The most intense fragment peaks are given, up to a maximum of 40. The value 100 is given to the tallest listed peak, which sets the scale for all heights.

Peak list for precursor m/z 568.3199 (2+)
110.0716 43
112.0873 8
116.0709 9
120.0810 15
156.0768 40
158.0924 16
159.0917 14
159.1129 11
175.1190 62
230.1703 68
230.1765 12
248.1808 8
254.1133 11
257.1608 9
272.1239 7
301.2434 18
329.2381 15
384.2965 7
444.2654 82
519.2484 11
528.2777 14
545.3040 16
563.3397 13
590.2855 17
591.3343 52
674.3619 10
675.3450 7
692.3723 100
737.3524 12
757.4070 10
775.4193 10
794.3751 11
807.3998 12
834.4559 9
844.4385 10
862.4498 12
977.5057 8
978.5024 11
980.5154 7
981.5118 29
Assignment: [TMT6plex]-VDFPSSVR (confidence 0.99)
Theoretical neutral mass: 1134.6236 Da
Precursor error: +1.4 ppm
Share of listed intensity explained: 70%
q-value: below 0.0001
Source protein: Replication factor C subunit 5 (RFC5, P40937)
Organism: Homo sapiens
Order taken from the database: P4-S5
Assignments:
y1+: 175.1190
y5+: 545.3040
y6+: 692.3723
y7+: 807.3998
b1+: 329.2381
b2+: 444.2654
b3+: 591.3343
b5+: 775.4193
b6+: 862.4498
y1-NH3+: 158.0924
y2-NH3+: 257.1608
y5-NH3+: 528.2777
y6-H2O+: 674.3619
y6-NH3+: 675.3450
b5-H2O+: 757.4070
b6-H2O+: 844.4385
a1+: 301.2434
a3+: 563.3397
a6+: 834.4559
int(PSS-H2O): 254.1133
int(PSS): 272.1239
immonium R-NH3: 112.0873
immonium F: 120.0810
tag ion: 230.1703

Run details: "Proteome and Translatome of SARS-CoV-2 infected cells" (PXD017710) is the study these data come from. The sample originates from Homo sapiens. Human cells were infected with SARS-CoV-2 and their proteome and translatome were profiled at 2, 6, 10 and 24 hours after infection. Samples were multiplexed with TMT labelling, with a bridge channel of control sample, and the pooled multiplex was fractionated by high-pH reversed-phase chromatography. Recorded for this sample: run type: fraction series; material: cells; fraction: 4. enzyme=trypsin. Measured on Q Exactive HF (HCD).